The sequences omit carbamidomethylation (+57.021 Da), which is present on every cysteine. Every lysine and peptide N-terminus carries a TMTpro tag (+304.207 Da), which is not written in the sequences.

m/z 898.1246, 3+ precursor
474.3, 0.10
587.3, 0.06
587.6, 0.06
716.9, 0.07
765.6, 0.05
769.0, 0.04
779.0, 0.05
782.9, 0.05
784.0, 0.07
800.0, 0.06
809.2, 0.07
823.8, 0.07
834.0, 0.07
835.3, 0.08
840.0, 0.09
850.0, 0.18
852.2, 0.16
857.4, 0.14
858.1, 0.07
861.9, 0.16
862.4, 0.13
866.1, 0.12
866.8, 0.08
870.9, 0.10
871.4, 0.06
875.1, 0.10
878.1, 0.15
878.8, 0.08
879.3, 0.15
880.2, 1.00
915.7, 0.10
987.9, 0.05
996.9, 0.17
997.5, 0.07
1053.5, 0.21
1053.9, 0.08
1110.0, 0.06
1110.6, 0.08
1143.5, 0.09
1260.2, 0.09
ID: SIDVNNESGTEVDEQAILDIAR [90%]
Intensity explained: 20%
Bonds covered: 6 of 21
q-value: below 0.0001
Source protein: Endoribonuclease YbeY (ybeY, A0A291Q863)
Residues: 2-23
Protein's organism: Streptomyces formicae
Neutral mass: 2691.352 Da
Annotated peaks:
mz,ion
474.3,y4
587.3,y5
1143.5,y10
765.6,y14(2+)
809.2,y15(2+)
996.9,b16(2+)
1053.5,b17(2+)
1110.0,b18(2+)
800.0,y15-H2O(2+)
716.9,b11-H2O(2+)

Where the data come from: organism=Streptomyces formicae. Recorded for this sample: material: whole-cell biomass; medium: SFM agar; time: 5 days growth. Cleavage enzyme: trypsin. Tandem mass spectra were obtained on Orbitrap Eclipse by means of CID fragmentation. Fragment tolerance: 0.5 m/z.